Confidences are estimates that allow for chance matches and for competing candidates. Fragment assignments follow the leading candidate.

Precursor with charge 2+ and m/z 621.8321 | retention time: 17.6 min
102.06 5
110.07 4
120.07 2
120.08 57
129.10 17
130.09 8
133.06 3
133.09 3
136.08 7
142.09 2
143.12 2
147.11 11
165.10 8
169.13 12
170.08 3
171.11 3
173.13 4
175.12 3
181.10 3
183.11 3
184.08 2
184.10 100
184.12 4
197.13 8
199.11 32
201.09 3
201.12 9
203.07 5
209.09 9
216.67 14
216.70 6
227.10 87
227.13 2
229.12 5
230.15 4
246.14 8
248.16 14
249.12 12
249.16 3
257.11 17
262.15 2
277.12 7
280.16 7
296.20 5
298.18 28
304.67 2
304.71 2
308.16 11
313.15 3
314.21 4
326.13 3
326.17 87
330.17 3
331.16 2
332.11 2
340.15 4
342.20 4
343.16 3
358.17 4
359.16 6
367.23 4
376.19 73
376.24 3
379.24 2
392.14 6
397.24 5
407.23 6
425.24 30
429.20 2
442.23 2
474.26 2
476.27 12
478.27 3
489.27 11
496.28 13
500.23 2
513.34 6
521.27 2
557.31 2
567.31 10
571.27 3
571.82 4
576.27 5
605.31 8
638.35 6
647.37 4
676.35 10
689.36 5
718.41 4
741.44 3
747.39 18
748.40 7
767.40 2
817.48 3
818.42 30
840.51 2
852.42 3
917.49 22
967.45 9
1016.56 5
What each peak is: [(326.17, "b(3)+"), (818.42, "y(7)+"), (425.24, "b(4)+"), (298.18, "a(3)+"), (917.49, "y(8)+"), (747.39, "y(6)+"), (129.10, "y(1)-H2O+"), (496.28, "b(5)+"), (476.27, "y(3)+"), (308.16, "b(3)-H2O+"), (147.11, "y(1)+"), (201.12, "a(2)+"), (130.09, "y(1)-NH3+"), (407.23, "b(4)-H2O+"), (102.06, "imm(E)"), (229.12, "b(2)+"), (397.24, "a(4)+"), (478.27, "b(5)-H2O+"), (343.16, "int AEAA"), (767.40, "b(8)+")]
First choice: DLPVAEAATK(+100.02)K
Estimated probability: 65%
Could also be: DLPAVEAATK(+100.02)K (confidence 10%); something else (confidence 25%)
Observed mass: 1241.650 Da

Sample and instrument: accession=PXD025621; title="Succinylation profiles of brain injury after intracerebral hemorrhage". Species of origin: Mus musculus. Recorded for this sample: strain: C57BL/6; material: brain tissue; treatment: sham (saline injection); time: 3 days after surgery; extract: succinyllysine-enriched peptides. For digestion, trypsin was used. Fragmentation by HCD; spectra measured on Q Exactive HF.